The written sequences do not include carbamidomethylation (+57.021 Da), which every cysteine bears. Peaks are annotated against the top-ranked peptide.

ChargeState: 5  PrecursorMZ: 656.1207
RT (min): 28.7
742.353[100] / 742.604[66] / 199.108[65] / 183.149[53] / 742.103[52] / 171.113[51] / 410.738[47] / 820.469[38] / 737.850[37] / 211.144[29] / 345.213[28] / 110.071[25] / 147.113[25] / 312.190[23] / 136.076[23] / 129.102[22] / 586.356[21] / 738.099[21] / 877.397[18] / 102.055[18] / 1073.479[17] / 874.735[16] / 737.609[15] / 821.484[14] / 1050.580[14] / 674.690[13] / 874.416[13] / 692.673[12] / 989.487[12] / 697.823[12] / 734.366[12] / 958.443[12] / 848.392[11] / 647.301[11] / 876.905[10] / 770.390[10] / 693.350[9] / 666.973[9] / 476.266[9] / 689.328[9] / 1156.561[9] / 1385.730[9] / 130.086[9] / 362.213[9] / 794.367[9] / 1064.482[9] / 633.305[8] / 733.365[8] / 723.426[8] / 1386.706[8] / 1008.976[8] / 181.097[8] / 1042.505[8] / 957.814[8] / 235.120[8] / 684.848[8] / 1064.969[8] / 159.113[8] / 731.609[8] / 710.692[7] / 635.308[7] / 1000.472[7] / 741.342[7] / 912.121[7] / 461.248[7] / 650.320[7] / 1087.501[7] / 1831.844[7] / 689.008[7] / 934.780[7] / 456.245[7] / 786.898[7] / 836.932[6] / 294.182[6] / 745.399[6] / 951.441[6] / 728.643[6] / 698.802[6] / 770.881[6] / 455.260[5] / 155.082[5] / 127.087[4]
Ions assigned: 147.113 (y1), 345.213 (y3), 586.356 (y5), 362.213 (y6^2+), 820.469 (y7), 410.738 (y7^2+), 199.108 (b2), 312.190 (b3), 734.366 (b13^2+), 129.102 (y1-H2O), 130.086 (y1-NH3), 455.260 (y4-H2O), 456.245 (y4-NH3), 181.097 (b2-H2O), 294.182 (b3-H2O), 794.367 (b14-NH3^2+), 171.113 (a2), 102.055 (immonium E), 110.071 (immonium H), 136.076 (immonium Y)
Best match: TPLPTVNERDTENHTSVDGYTEPHIQPTK (0.90)
Formula: C140H218N40O51 | Monoisotopic mass: 3275.5695 Da | Precursor mass error: -0.7 ppm | Bond coverage: 8 of 28 | Protein match: Serine/threonine-protein kinase MARK1 (MARK1, Q9P0L2) | Location: 5-33 | Organism: Homo sapiens

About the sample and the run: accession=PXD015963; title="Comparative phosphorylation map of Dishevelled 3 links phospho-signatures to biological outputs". Sample from Homo sapiens. The proteins were cleaved with trypsin. Run on LTQ Orbitrap Elite, fragmented with HCD.